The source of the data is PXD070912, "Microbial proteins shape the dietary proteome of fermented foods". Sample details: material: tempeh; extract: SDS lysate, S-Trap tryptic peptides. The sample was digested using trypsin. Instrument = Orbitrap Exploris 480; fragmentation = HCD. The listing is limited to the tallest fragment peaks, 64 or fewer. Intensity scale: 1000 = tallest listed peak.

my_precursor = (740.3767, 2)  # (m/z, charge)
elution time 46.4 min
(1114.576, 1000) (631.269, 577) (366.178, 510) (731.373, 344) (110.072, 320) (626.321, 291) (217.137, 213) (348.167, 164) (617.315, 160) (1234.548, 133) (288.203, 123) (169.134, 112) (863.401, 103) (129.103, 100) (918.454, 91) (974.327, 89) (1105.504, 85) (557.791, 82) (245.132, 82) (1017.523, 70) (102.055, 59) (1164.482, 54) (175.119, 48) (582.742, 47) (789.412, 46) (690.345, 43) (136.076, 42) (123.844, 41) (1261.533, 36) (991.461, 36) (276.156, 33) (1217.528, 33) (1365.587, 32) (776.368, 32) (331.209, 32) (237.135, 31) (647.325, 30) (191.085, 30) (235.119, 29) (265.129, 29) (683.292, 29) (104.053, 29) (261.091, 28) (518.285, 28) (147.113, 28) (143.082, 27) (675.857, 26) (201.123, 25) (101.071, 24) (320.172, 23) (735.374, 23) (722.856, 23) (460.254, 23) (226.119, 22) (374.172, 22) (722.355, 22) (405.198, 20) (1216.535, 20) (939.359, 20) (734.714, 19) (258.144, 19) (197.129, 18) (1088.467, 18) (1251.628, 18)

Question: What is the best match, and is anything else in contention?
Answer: EVHPVEVTEEGVR (99%)

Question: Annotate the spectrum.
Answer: {"102.055": "a1", "110.072": "Imm-H", "169.134": "int(PV-CO)", "175.119": "y1", "197.129": "int(PV)", "201.123": "a2", "235.119": "int(HP)", "237.135": "int(VH)", "331.209": "y3", "348.167": "b3-H2O", "366.178": "b3", "460.254": "y4", "557.791": "y10++", "617.315": "y11-H2O++", "626.321": "y11++", "675.857": "y12++", "690.345": "y6", "731.373": "prec-H2O++", "789.412": "y7", "918.454": "y8", "1017.523": "y9", "1114.576": "y10", "1251.628": "y11"}
Looks chimeric with: IMENQSEELEEK, charge 2, m/z 739.84; its peaks: y1 147.113, b2 245.132, y2 276.156, b3 374.172, y3 405.198, y4 518.285, y5 647.325, y6 776.368, y7 863.401, y8 991.461, y9 1105.504, y10 1234.548, y11 1365.587